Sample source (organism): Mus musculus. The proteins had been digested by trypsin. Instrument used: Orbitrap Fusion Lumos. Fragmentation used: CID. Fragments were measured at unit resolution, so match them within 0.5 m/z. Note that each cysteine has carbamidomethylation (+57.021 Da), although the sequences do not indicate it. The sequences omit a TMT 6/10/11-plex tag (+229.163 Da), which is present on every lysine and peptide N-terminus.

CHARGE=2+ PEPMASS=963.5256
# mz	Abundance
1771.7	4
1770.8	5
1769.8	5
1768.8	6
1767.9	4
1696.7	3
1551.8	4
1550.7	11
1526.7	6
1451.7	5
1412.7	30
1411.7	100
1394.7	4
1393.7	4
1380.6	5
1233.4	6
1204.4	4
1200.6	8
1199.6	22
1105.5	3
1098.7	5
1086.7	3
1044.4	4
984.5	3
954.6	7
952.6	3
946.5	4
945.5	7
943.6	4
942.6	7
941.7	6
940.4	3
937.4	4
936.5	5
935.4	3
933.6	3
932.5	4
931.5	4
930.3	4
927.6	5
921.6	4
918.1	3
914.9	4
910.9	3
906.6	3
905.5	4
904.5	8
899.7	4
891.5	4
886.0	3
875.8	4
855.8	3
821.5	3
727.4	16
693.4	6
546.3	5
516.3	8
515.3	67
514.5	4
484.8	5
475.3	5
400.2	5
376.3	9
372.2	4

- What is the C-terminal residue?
  Lysine (K).

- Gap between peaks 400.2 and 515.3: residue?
  Taking the difference yields 115.1, in agreement with aspartate (D), residue mass 115.0.

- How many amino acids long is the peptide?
  The peptide is 13 residues long.

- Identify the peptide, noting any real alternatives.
  GLDPDTNYQFAVK
Probability correct: 0.99
Competing matches: none in contention

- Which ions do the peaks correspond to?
  m/z 376.3: y(1)
m/z 475.3: y(2)
m/z 546.3: y(3)
m/z 693.4: y(4)
m/z 821.5: y(5)
m/z 984.5: y(6)
m/z 1098.7: y(7)
m/z 1199.6: y(8)
m/z 1411.7: y(10)
m/z 1526.7: y(11)
m/z 400.2: b(2)
m/z 515.3: b(3)
m/z 727.4: b(5)
m/z 1105.5: b(8)
m/z 1380.6: b(10)
m/z 1451.7: b(11)
m/z 1550.7: b(12)
m/z 1393.7: y(10)-H2O
m/z 1394.7: y(10)-NH3
m/z 372.2: a(2)
m/z 954.6: precursor-H2O 2+
m/z 516.3: b(3) M+1
m/z 1200.6: y(8) M+1
m/z 1412.7: y(10) M+1
m/z 1551.8: b(12) M+1

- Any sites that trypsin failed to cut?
  No site was missed.

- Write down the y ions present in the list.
  y1, y2, y3, y4, y5, y6, y7, y8, y10 and y11.